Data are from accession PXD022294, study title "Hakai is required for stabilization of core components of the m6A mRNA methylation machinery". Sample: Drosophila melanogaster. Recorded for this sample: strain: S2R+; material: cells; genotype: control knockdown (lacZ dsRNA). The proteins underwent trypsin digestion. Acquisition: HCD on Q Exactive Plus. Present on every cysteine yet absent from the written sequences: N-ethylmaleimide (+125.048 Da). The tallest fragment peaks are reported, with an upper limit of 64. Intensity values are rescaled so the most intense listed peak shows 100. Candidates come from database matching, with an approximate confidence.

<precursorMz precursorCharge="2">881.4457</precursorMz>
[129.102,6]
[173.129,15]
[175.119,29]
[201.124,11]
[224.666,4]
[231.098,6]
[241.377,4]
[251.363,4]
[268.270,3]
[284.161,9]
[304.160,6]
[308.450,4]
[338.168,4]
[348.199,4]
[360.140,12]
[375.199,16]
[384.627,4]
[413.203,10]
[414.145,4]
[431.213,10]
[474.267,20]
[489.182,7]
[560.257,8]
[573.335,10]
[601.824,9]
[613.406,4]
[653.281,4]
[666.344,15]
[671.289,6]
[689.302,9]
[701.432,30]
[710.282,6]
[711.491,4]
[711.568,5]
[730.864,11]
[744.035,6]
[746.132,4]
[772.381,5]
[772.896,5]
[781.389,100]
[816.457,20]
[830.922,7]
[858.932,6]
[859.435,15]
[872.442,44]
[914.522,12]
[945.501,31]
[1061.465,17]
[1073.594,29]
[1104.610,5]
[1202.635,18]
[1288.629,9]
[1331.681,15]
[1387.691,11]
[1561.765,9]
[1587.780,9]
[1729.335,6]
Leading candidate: TVTEEEKEDKVVAER
Match confidence: 99%
Molecular formula: C73H124N20O30
Calculated mass: 1760.8792 Da
Precursor mass error: -1.3 ppm
Bond coverage: 14 of 14
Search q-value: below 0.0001
Protein match: Staphylococcal nuclease domain-containing protein 1 (Tudor-SN, Q9W0S7)
Position in protein: 684-698
Protein's organism: Drosophila melanogaster
Order not fixed by the main ion series: none
What each peak is: 173.129: a2; 175.119: y1; 201.124: b2; 231.098: int(TE); 284.161: b3-H2O; 304.160: y2; 360.140: int(TEE); 375.199: y3; 413.203: b4-H2O; 431.213: b4; 474.267: y4; 489.182: int(TEEE); 560.257: b5; 573.335: y5; 601.824: y10²⁺; 666.344: y11²⁺; 671.289: b6-H2O; 689.302: b6; 701.432: y6; 730.864: y12²⁺; 772.381: y13-H2O²⁺; 781.389: y13²⁺; 816.457: y7; 830.922: y14²⁺; 872.442: precursor-H2O²⁺; 945.501: y8; 1061.465: b9; 1073.594: y9; 1202.635: y10; 1288.629: b11; 1331.681: y11; 1387.691: b12; 1561.765: y13; 1587.780: b14